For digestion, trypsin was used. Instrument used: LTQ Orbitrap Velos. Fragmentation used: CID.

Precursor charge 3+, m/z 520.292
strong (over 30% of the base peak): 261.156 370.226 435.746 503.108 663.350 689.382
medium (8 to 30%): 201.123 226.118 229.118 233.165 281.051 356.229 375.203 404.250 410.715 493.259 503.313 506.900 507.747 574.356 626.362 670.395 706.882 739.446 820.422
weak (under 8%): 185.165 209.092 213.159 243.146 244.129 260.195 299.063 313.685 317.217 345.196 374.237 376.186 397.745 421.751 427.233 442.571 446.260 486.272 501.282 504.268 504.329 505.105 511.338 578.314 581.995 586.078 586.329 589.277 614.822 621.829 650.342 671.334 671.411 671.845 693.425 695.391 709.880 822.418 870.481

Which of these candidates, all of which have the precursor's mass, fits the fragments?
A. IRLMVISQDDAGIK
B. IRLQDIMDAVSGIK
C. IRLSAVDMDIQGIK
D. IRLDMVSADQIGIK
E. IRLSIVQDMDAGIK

B

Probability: 0.99
Peak assignments: 201.123 = internal DI-CO, 226.118 = internal VSG-H2O, 229.118 = internal DI, 244.129 = internal VSG, 260.195 = y2, 313.685 = b5++, 317.217 = y3, 345.196 = y7++, 370.226 = b6++, 404.250 = y4, 410.715 = y8++, 427.233 = b7-NH3++, 435.746 = b7++, 493.259 = b8++, 503.313 = y5, 511.338 = b4, 574.356 = y6, 578.314 = b10++, 621.829 = b11++, 626.362 = b5, 650.342 = b12++, 689.382 = y7, 706.882 = b13++, 739.446 = b6, 820.422 = y8, 870.481 = b7